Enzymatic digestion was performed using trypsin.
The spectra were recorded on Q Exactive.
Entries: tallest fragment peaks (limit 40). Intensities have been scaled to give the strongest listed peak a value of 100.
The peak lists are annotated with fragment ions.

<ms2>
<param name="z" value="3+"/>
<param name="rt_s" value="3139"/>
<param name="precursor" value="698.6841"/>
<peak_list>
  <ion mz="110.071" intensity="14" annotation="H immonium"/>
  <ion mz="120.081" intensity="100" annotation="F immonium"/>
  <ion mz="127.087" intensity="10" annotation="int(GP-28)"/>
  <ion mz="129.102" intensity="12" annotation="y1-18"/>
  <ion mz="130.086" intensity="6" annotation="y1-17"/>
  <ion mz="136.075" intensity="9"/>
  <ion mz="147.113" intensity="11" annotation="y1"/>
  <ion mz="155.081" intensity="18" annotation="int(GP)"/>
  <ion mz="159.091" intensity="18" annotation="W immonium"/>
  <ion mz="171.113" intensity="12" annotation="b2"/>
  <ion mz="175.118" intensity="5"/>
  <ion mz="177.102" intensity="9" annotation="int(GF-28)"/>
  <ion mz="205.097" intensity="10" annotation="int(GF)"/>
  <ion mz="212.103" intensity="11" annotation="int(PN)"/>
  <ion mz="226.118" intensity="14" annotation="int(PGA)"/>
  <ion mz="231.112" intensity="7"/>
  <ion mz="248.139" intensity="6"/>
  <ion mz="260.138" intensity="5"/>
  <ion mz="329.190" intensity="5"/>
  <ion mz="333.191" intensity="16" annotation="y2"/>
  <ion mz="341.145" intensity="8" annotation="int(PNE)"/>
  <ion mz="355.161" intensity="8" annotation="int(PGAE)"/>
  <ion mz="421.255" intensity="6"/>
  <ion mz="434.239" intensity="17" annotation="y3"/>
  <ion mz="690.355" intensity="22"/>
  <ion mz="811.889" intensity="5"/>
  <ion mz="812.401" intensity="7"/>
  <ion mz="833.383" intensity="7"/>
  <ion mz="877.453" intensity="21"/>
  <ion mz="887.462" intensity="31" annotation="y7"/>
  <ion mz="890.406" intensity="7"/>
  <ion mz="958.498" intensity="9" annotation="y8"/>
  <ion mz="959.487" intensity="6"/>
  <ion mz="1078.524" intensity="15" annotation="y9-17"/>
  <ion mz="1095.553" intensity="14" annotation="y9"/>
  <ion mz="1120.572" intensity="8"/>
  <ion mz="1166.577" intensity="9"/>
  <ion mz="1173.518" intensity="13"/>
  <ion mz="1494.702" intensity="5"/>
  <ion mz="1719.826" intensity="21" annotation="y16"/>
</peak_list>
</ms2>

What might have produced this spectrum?
IGFGPGAEAQAHAPNEITWK
Confidence: 99%